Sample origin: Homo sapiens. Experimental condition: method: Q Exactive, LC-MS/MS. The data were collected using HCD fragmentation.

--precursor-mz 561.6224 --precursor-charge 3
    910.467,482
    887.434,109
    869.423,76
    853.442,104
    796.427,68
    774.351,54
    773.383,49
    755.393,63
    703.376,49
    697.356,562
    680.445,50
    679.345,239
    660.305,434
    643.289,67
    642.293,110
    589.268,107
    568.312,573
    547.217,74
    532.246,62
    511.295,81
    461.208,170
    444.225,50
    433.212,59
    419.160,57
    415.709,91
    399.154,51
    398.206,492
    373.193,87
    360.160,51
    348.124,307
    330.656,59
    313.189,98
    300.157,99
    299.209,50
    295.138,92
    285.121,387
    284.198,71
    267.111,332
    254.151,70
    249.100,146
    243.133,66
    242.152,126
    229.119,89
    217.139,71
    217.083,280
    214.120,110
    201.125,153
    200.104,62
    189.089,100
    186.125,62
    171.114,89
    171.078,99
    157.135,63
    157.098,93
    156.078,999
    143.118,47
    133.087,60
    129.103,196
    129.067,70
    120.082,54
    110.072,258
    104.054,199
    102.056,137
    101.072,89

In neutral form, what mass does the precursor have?
First m/z − 1.00728, then × 3: 1681.845 Da.

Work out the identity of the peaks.
y1: 156.078
y5: 568.312
y6: 697.356
y3: 398.206
y9: 910.467
b6: 660.305
y2: 285.121
y2-18: 267.111
b3: 348.124
b2: 217.083
imm H: 110.072
y6-18: 679.345
imm M: 104.054
internal-GV-28: 129.103
b4: 461.208
internal-VE-28: 201.125
imm E: 102.056
internal-IQ: 242.152
internal-GGV: 214.120
b6-18: 642.293
b9: 887.434
b5: 589.268
y8: 853.442
a2: 189.089
internal-EGI: 300.157
internal-IQA: 313.189
internal-GV: 157.098
imm Q: 101.072
internal-LG: 171.114
internal-VE: 229.119
internal-MIQ: 373.193
y4: 511.295
b9-18: 869.423
internal-GIL: 284.198
y7: 796.427
internal-LE: 243.133
internal-QA: 200.104
a4: 433.212
internal-DMI: 360.160
b7: 773.383
internal-LG-28: 143.118

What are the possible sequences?
TDMIQALGGVEGILEH 99%

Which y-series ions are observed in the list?
y1, y2, y3, y4, y5, y6, y7, y8 and y9.

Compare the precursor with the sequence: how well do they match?
The calculated m/z equals 561.6188; accordingly, the error equals +6.4 ppm.